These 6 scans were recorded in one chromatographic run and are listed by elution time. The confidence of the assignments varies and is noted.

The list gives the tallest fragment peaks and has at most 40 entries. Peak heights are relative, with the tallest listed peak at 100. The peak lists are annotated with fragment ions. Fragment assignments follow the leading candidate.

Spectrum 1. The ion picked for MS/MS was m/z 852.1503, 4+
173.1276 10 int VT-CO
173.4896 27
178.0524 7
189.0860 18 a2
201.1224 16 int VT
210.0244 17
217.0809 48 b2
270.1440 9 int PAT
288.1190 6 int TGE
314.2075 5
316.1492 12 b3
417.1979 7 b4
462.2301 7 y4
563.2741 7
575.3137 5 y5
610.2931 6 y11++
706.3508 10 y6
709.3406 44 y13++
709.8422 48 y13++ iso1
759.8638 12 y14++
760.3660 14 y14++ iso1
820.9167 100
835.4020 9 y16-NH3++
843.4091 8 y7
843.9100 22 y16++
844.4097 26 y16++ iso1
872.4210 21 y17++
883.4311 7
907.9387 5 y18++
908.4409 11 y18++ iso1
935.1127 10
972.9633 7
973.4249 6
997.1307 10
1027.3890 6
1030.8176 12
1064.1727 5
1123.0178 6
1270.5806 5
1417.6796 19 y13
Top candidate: SEVTGETSLEKN(deam)GQEAGPATPTSTTSHMLASER picked at isotope +1, probability 85%; anything else, probability 15%

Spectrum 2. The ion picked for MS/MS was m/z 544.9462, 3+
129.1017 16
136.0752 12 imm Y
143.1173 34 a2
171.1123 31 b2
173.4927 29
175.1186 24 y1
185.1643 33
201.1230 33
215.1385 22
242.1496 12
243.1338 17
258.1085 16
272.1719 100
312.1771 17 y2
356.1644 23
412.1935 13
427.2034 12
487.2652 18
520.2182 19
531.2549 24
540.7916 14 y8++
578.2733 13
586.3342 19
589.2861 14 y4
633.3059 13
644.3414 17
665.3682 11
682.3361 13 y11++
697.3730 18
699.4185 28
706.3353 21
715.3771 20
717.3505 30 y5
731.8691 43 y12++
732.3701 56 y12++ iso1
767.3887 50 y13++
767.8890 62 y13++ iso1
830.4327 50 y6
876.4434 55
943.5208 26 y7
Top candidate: VAVN(-nh3)DAHLLQYNHR, probability 70%; anything else, probability 30%

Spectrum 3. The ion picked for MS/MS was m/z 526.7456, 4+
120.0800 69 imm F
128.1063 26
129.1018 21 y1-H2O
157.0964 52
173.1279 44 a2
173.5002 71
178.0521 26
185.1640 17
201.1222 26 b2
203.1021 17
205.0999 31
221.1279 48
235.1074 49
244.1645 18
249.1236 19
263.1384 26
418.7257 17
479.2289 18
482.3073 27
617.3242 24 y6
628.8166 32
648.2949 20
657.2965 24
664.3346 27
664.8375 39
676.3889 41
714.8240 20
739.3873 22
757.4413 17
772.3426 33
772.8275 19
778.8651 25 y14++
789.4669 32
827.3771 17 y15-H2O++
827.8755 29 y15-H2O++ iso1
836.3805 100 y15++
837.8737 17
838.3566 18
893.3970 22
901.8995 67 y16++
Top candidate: VTTMDAELEFAIQPNTTGK with a calcium ion in place of two protons (+37.947 Da) (unlocalised), probability 40%; anything else, probability 60%

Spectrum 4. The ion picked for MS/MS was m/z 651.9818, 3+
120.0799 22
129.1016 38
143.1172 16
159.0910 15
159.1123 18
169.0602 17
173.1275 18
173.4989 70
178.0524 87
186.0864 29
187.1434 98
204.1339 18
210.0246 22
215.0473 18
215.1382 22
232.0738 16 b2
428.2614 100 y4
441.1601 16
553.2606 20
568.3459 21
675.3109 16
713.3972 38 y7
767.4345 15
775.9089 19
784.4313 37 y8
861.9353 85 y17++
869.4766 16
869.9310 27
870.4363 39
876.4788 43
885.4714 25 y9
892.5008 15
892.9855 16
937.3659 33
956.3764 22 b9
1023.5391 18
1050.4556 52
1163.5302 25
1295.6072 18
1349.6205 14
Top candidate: AC(cam)GDSTLTQITAGLDPVGR with a sodium ion in place of a proton (+21.982 Da); the site is not settled, probability 40%; anything else, probability 60%

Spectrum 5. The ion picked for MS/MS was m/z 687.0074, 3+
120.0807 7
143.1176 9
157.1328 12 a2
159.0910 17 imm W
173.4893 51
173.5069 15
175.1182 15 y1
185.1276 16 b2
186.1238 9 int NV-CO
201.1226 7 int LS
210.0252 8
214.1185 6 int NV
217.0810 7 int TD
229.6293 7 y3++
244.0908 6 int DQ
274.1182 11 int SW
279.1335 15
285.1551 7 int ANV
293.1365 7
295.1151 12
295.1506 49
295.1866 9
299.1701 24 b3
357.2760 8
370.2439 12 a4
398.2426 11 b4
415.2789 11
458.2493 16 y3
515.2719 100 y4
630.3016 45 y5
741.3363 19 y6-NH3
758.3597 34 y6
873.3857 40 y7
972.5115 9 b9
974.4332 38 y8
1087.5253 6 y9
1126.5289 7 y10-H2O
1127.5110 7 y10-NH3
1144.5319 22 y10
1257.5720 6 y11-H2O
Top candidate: LANVLSWMGLTDQN(deam)GPWR, probability 99%

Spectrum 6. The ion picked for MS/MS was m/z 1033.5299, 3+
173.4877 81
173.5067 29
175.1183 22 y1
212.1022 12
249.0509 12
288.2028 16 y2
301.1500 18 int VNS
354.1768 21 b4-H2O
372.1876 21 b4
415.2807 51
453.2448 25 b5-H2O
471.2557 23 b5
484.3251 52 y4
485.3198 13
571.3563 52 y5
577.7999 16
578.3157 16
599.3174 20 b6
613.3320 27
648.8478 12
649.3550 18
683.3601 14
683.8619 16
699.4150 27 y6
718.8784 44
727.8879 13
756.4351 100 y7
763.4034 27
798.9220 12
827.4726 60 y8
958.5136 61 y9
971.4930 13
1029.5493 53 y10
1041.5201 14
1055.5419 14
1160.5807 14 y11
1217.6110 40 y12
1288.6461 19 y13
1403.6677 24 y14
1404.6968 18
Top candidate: AVNSVQSGNLALAASAAAVDAGMAMAGQSPVLR, probability 99%

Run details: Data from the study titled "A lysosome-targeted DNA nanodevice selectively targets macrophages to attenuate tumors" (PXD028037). Derived from Mus musculus. Cells lysed in 4% sodium deoxycholate, reduced with DTT, alkylated with iodoacetamide, trypsin digested overnight, SDC removed by TFA precipitation, desalted on Oasis HLB µElution plate; LC-MS/MS on Orbitrap Fusion Lumos. Enzyme: trypsin. How were the spectra acquired? On Orbitrap Fusion Lumos, using HCD.